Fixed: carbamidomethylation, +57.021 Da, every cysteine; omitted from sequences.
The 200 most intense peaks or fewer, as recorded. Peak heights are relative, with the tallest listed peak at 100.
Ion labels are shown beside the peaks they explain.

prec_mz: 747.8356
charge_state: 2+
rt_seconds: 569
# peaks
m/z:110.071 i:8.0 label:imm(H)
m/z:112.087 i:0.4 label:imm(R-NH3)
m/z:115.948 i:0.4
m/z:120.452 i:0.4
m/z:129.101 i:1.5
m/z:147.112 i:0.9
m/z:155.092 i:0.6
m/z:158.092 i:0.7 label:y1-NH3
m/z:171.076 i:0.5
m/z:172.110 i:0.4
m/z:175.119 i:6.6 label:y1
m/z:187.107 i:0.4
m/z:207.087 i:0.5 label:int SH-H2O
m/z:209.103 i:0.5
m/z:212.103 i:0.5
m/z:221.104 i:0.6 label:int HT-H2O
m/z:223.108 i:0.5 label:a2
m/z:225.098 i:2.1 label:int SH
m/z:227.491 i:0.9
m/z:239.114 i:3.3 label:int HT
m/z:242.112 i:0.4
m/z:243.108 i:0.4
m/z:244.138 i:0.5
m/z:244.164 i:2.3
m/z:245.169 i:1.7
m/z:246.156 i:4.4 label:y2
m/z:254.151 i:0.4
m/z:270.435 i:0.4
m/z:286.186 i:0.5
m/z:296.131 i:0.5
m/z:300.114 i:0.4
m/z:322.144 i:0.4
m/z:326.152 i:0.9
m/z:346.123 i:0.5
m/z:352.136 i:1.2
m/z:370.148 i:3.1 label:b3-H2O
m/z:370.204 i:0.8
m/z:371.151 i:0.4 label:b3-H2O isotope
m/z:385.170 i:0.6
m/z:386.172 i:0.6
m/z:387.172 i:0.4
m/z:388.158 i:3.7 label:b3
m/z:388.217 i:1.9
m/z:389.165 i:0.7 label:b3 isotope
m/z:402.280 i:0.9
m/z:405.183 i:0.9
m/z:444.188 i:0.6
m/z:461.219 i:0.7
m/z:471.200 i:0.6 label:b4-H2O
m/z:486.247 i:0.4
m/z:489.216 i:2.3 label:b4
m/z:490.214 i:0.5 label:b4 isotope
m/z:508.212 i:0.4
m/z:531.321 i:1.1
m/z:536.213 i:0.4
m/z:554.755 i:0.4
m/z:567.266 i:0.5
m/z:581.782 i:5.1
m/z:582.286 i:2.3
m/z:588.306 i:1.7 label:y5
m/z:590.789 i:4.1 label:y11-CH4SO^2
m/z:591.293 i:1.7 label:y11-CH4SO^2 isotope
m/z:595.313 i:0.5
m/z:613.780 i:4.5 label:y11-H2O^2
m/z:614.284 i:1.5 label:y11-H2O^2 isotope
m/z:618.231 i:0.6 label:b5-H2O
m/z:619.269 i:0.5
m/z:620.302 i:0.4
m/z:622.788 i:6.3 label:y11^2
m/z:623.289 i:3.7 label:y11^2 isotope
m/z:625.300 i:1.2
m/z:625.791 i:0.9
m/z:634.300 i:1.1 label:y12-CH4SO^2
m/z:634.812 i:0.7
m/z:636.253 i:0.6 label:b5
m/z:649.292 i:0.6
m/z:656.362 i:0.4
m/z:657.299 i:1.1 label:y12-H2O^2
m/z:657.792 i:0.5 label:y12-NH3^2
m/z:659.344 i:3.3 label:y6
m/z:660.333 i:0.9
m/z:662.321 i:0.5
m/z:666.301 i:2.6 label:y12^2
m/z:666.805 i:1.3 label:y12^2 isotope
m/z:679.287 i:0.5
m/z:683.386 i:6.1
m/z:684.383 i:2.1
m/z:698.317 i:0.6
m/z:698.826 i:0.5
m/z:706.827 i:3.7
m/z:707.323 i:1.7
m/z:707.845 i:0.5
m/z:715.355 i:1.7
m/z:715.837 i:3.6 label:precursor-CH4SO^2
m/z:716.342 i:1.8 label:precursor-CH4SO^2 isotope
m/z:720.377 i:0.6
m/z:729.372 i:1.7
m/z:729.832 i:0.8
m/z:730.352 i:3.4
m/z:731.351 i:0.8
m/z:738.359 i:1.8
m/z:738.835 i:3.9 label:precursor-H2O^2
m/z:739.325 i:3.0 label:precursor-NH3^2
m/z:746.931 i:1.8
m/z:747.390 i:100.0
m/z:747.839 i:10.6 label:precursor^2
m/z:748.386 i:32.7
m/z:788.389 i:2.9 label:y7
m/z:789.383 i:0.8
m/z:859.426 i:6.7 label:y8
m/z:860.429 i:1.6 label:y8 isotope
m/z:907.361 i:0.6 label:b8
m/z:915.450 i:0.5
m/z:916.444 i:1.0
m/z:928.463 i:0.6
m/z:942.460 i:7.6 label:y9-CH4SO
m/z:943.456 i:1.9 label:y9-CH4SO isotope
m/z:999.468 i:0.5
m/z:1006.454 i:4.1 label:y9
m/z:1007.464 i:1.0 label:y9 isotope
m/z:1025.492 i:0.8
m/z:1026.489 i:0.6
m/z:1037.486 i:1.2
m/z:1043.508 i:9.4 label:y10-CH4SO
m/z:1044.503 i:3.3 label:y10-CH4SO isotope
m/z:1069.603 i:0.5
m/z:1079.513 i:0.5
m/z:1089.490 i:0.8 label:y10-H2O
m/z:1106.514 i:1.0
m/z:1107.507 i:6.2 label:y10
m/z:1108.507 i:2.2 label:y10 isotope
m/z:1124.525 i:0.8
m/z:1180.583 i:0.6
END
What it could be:
  YSHTM(+15.99)AEAVNEAR (prob. 99%)
Chemical formula: C61H95N19O23S
Monoisotopic mass: 1493.6569 Da
Precursor error: -0.2 ppm
Explained intensity: 40%
Protein's organism: Bos taurus
Observed mass: 1493.657 Da

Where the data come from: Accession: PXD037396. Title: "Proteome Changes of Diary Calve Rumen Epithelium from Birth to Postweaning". Source organism: Bos taurus. Conditions of this sample: strain: Holstein; material: rumen epithelium. Digestion: trypsin. Mass spectrometer: Q Exactive HF. Fragmentation method: HCD.